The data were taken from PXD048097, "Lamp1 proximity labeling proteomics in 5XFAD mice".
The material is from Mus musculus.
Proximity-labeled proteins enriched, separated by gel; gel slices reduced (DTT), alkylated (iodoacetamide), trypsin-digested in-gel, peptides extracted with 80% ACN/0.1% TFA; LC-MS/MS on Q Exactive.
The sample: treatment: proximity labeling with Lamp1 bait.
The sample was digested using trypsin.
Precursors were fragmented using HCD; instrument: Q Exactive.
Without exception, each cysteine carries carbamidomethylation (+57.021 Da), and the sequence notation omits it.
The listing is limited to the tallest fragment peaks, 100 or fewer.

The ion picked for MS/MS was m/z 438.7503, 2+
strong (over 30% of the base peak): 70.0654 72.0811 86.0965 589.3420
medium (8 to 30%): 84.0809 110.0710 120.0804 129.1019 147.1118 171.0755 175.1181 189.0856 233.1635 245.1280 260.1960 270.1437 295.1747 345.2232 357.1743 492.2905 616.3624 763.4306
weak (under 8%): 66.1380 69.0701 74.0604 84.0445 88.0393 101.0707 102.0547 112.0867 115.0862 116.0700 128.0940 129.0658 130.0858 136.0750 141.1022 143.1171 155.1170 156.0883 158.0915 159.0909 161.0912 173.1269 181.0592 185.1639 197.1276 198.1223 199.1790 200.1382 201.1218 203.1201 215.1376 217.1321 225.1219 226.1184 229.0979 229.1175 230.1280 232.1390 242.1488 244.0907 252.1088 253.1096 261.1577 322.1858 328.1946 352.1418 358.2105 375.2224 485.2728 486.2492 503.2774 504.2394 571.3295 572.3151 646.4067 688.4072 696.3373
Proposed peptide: TSVPFLGR (firm)
Mods: none | Elemental formula: C40H65N11O11 | Monoisotopic mass: 875.4865 Da | Mass error: -0.5 ppm | Cleavages seen: 6 of 7 | Species: Mus musculus | Measured neutral mass: 875.486 Da | Order not fixed by the main ion series: T1-S2
Fragment annotation: 70.07: immonium P | 72.08: immonium V | 74.06: a1 | 86.10: immonium L/I | 112.09: immonium R-NH3 | 120.08: immonium F | 158.09: y1-NH3 | 161.09: a2 | 171.08: b2-H2O | 175.12: y1 | 189.09: b2 | 197.13: internal VP | 217.13: internal PF-CO | 232.14: y2 | 233.16: internal FL-CO | 245.13: internal PF | 261.16: internal FL | 270.14: b3-H2O | 295.17: y5++ | 328.19: y3-NH3 | 345.22: y3 | 358.21: internal PFL | 492.29: y4 | 572.32: y5-NH3 | 589.34: y5 | 688.41: y6